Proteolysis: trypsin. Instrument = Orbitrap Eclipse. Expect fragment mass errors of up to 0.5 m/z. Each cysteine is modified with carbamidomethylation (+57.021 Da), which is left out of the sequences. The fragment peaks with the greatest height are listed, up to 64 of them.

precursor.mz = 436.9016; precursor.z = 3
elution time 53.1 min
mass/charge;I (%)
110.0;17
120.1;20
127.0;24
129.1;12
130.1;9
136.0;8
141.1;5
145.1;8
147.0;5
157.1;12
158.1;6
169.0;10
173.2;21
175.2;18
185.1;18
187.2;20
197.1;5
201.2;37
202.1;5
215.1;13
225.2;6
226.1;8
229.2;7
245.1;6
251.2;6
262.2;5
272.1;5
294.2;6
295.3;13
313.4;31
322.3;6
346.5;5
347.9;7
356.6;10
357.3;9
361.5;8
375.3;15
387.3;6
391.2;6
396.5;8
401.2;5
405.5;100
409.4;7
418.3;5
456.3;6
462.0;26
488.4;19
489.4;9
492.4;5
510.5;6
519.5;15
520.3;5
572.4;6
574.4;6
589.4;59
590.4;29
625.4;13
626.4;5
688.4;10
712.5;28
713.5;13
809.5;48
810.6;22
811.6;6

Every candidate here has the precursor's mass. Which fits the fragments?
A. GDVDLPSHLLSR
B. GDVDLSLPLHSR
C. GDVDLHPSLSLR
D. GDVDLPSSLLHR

A
The counts of b and y ions that match are 16 for A, 11 for B, 13 for C and 13 for D.

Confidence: high, 99%
What each peak is:
  405.5 y7++
  809.5 y7
  313.4 y5++
  712.5 y6
  462.0 y8++
  810.6 y7 isotope
  173.2 b2
  488.4 y4
  175.2 y1
  110.0 Imm-H
  519.5 y9++
  375.3 y3
  625.4 y5
  713.5 y6 isotope
  157.1 y1-H2O
  356.6 y6++
  145.1 a2
  387.3 b4
  272.1 b3
  262.2 y2